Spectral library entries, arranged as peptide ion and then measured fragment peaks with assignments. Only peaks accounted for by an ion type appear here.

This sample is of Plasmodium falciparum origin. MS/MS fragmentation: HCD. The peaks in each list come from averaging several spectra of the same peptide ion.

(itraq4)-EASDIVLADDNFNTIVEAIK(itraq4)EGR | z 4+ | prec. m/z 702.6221
1373.787 5 y11
1356.762 2 y11-NH3
1259.744 6 y10
1158.696 8 y9
1045.613 20 y8
1028.591 2 y8-NH3
968.497 2 y16^2
959.990 2 y16-NH3^2
946.545 14 y7
932.980 3 y15^2
929.525 2 y7-NH3
928.535 2 y7-H2O
924.469 2 y15-NH3^2
875.466 2 y14^2
872.487 3 b7
817.953 2 y13^2
817.503 11 y6
760.932 4 y12^2
759.401 35 b6
752.420 2 y12-NH3^2
746.466 5 y5
731.406 2 a6
687.396 5 y11^2
678.886 2 y11-NH3^2
678.392 2 y11-H2O^2
660.333 66 b5
633.384 7 y4
632.336 5 a5
630.378 4 y10^2
621.374 1 y10-H2O^2
616.352 2 y4-NH3
579.852 4 y9^2
547.248 100 b4
529.237 4 b4-H2O
523.310 7 y8^2
492.173 2 int(DDNF)
473.776 3 y7^2
432.221 4 b3
416.141 2 int(ADDN)
415.182 1 int(LADD)
414.211 2 b3-H2O
409.254 3 y6^2
377.144 1 int(DNF)
363.166 2 int(FNT)
361.183 5 y3
345.189 3 b2
345.156 2 int(FNT-H2O)
345.104 5 int(DDN)
329.182 2 int(NTI)
311.171 2 int(NTI-H2O)
302.098 3 int(ADD)
300.155 3 int(LAD)
274.151 5 b1
262.118 5 int(NF)
234.124 3 int(NF-CO)
232.140 10 y2
231.061 3 int(DD)
230.077 5 int(DN)
229.118 2 int(DI)
217.097 1 int(NT) isotope
216.098 5 int(NT)
215.139 2 int(TI)
213.160 2 int(IV)
203.066 2 int(SD)
201.123 2 int(DI-CO)
198.087 2 int(NT-H2O)
187.144 2 int(TI-CO)
187.071 3 int(AD)
185.165 3 int(IV-CO)
185.128 4 int(LA)
185.056 2 int(SD-H2O)
175.119 3 y1
159.077 1 int(AS)
157.134 5 int(LA-CO)
145.108 3 intact tag
141.066 2 int(AS-H2O)
Probability correct: 99%

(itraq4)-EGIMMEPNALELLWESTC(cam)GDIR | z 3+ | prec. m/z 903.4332
1360.635 17 b11 isotope
1359.643 15 b11
1349.654 14 y11
1236.568 15 y10
1123.479 54 y9
1117.512 37 b9
1046.480 15 b8
937.406 36 y8
835.383 100 b6
808.365 47 y7
721.327 19 y6
706.340 23 b5
620.284 8 y5
575.301 27 b4
525.268 13 int(PNALE)
460.253 8 y4
444.260 24 b3
434.137 3 int(TC(cam)GD)
416.264 16 a3
333.088 8 int(C(cam)GD)
288.204 88 y2
286.141 5 int(GDI)
283.141 17 int(PNA)
175.119 26 y1
159.092 34 imm(W)
158.093 6 y1-NH3
145.109 4 intact tag
104.053 14 imm(M)
102.055 9 imm(E)
Probability correct: 99%

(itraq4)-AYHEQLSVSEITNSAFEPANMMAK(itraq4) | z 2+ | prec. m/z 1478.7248
1182.583 7 y9
1141.581 6 b9-H2O
1072.558 6 b8
1054.547 17 b8-H2O
1035.514 9 y8
1017.500 6 y8-H2O
973.489 10 b7
955.475 28 b7-H2O
906.466 71 y7
886.453 33 b6
858.463 10 a6
773.370 67 b5
745.376 9 a5
738.376 20 y5
645.312 59 b4
624.335 18 y4
617.321 10 a4
516.269 38 b3
493.293 33 y3
488.274 41 a3
430.171 7 int(YHE)
414.180 12 int(PANM)
379.210 25 b2
362.252 51 y2
291.215 100 y1
283.140 39 int(PAN)
216.145 17 b1
145.108 29 intact tag
136.076 17 imm(Y)
110.071 28 imm(H)
Probability correct: 99%